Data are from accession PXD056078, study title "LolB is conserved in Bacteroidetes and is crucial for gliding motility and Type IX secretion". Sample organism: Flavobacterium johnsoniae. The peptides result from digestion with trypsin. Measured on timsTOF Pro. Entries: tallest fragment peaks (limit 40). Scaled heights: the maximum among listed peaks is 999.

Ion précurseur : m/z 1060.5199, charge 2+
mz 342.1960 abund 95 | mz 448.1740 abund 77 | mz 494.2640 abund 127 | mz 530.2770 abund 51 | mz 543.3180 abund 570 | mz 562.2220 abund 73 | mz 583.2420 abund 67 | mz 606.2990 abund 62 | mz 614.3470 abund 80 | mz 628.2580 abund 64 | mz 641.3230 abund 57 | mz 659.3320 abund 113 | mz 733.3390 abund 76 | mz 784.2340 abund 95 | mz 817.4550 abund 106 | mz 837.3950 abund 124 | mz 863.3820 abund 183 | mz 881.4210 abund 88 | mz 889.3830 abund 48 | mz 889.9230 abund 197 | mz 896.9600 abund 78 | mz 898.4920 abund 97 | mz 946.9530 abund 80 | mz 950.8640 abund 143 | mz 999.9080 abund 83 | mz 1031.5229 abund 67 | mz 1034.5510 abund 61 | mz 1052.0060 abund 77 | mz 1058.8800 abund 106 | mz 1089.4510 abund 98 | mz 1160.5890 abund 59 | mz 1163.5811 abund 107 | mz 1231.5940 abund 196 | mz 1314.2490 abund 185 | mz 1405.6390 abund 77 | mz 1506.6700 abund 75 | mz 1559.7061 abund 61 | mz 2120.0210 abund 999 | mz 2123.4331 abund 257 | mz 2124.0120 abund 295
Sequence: EVISTEETAENTTTAPVAEK
Confidence: probable, 90%
Other possibilities: n/a
PTMs: none
Formula: C88H146N22O38
Calculated mass: 2119.0168 Da
Error: +4.0 ppm
Intensity explained: 54%
Backbone bonds with an ion: 9 of 19
Taxon: Flavobacterium johnsoniae
Residues whose order the peaks leave open: E1-I3, S4-T5, E7-T8, N11-T13, P16-K20
Peaks accounted for:
m/z 342.1960: b3
m/z 530.2770: b5
m/z 543.3180: y5
m/z 614.3470: y6
m/z 641.3230: b6-H2O
m/z 659.3320: b6
m/z 837.3950: y16-H2O++
m/z 881.4210: y17-NH3++
m/z 889.9230: y17++
m/z 1031.5229: y10
m/z 1052.0060: precursor-NH3++
m/z 1160.5890: y11
m/z 1231.5940: y12
m/z 1405.6390: b13
m/z 1506.6700: b14
m/z 1559.7061: b15-H2O
m/z 2120.0210: precursor